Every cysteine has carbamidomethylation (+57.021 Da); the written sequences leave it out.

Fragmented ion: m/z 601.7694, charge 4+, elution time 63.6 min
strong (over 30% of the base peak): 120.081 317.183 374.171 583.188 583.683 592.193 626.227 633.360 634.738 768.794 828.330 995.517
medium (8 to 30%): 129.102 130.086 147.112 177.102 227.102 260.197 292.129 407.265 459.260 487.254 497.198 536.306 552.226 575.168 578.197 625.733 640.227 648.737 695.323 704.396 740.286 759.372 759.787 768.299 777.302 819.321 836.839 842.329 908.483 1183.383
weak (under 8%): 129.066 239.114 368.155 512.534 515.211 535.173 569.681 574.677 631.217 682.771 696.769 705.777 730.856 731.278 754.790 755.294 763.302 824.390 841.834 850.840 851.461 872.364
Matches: unassigned
Observed mass: 2403.048 Da

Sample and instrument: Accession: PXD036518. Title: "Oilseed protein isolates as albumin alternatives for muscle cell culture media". Recorded for this sample: organism: Glycine max; material: soybean protein isolate; extract: alkaline extraction, acid precipitation, soluble at pH 7.2, ultrafiltration 3 kDa. Digestion protease: trypsin. Acquisition: HCD on Orbitrap Exploris 480.